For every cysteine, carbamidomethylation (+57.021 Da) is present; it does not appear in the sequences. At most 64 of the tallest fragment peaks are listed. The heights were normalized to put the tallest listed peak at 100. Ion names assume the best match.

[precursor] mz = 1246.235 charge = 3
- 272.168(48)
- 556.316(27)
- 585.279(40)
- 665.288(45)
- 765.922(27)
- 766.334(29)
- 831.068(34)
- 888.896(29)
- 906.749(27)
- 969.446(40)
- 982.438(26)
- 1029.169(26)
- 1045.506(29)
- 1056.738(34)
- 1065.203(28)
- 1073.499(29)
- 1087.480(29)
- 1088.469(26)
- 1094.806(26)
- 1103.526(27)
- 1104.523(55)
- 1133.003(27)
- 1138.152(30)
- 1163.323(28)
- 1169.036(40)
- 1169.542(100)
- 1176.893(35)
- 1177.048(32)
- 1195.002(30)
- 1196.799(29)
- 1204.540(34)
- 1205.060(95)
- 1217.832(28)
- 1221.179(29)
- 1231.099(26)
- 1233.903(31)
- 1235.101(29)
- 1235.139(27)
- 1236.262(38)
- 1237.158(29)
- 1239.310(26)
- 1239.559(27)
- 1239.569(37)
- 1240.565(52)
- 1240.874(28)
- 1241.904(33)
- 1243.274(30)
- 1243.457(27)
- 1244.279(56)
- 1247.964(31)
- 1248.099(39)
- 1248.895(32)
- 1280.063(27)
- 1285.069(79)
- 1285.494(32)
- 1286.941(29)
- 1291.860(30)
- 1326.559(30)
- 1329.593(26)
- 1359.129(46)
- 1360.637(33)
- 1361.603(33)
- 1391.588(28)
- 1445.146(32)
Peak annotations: 272.168 [y2], 585.279 [y12^2], 665.288 [y13^2], 766.334 [y15^2], 982.438 [b16^2], 1087.480 [b9], 1103.526 [b18^2], 1169.036 [b19^2], 1169.542 [y12], 1204.540 [b20^2], 1240.565 [precursor-NH3^3], 1329.593 [y13], 1361.603 [b23^2]
Ranked matches:
1. ICDELREGNPNNYQFIEIMACPGGCINGGGQPR (good)
Modifications: only the fixed ones
Formula: C155H242N48O52S4
Theoretical neutral mass: 3735.6651 Da
Intensity explained: 24%
Bond coverage: 8 of 32
Protein match: NAD(P)H-quinone oxidoreductase subunit I, chloroplastic (NEF87_001209, A0ABY6HR14)
Organism: Candidatus Lokiarchaeum

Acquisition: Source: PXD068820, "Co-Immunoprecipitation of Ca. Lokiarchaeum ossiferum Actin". Species: Candidatus Lokiarchaeum ossiferum. Sample conditions: material: formaldehyde-crosslinked cell lysate; treatment: IgG beads (control); extract: immunoprecipitation, on-bead digest. Cleaved with trypsin. Measured on timsTOF HT.